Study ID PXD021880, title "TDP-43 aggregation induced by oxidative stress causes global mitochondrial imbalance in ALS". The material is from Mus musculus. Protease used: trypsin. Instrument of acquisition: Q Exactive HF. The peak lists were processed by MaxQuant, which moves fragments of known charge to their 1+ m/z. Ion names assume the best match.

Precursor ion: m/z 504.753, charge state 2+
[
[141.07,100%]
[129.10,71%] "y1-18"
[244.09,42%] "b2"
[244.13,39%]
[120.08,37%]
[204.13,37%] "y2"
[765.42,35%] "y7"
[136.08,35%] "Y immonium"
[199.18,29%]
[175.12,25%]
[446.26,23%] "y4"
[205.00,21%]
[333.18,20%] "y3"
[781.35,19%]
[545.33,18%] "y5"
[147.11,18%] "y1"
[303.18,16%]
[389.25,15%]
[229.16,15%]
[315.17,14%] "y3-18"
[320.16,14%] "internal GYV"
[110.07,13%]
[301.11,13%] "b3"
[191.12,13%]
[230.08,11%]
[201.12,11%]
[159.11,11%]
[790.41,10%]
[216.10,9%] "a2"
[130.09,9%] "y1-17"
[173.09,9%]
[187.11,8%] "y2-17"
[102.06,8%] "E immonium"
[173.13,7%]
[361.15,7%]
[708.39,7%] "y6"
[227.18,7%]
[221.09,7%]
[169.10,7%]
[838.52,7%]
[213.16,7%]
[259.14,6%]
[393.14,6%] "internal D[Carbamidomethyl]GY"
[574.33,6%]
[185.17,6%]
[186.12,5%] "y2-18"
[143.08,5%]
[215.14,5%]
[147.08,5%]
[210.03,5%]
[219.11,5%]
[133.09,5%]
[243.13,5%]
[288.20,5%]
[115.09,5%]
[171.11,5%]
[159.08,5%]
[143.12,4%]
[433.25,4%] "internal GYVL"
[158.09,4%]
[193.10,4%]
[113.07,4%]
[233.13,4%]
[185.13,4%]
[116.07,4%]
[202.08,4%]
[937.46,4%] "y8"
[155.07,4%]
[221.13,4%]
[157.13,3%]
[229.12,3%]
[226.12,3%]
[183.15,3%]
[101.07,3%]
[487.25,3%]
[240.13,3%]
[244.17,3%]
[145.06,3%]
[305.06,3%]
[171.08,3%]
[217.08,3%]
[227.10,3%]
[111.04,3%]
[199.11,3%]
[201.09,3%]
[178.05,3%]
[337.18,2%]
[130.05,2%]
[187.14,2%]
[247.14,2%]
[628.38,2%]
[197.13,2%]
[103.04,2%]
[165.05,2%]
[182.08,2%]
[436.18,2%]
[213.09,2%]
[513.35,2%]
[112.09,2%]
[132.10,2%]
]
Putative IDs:
1) AD[Carbamidomethyl]GYVLEGK, probability 90%
Elemental formula: C44H69N11O16
Calculated monoisotopic mass: 1007.4924 Da
Share of listed intensity explained: 39%
Source protein: Small ribosomal subunit protein eS8 (Rps8, P62242)
Organism: Mus musculus
Observed mass: 1007.491 Da
Order taken from the database: none